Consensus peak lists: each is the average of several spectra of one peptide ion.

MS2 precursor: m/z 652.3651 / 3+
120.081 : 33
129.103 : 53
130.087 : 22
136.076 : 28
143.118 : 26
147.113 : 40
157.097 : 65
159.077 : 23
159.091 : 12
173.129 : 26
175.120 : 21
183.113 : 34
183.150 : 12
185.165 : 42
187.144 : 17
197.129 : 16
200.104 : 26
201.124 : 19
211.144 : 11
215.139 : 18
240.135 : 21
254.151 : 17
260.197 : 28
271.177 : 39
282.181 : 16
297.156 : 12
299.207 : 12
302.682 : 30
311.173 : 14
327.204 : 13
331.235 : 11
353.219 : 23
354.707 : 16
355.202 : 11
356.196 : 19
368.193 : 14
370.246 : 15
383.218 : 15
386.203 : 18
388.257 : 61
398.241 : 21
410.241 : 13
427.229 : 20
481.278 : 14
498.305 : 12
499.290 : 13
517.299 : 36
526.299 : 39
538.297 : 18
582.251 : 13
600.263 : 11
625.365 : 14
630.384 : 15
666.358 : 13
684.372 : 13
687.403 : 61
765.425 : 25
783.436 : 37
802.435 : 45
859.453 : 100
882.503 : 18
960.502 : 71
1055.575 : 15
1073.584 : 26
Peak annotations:
mz,ion
147.113,y_1
260.197,y_2
331.235,y_3
388.257,y_4
517.299,y_5
630.384,y_6
687.403,y_7
802.435,y_8
859.453,y_9
960.502,y_10
1073.584,y_11
157.097,b_2
398.241,b_5
526.299,b_7
625.365,b_8
783.436,b_10
882.503,b_11
130.087,y_1-NH3
370.246,y_4-H2O
499.290,y_5-H2O
1055.575,y_11-H2O
765.425,b_10-H2O
129.103,a_2
498.305,a_7
159.077,internal-TG
173.129,internal-VT-CO
183.113,internal-VT-H2O
187.144,internal-LT-CO
197.129,internal-LT-H2O
200.104,internal-GAA
201.124,internal-VT
215.139,internal-LT
327.204,internal-VGAV
Possible identities:
1. VGAAVGAVTGVLTGN[Deamidated]GLEGAIK 99%
PTMs: deamidation on N15
Elemental formula: C85H147N23O29
Monoisotopic mass: 1954.0735 Da
Explained intensity: 64%
Taxon: Escherichia coli

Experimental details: This sample is of Escherichia coli origin. MS2 fragmentation method: HCD.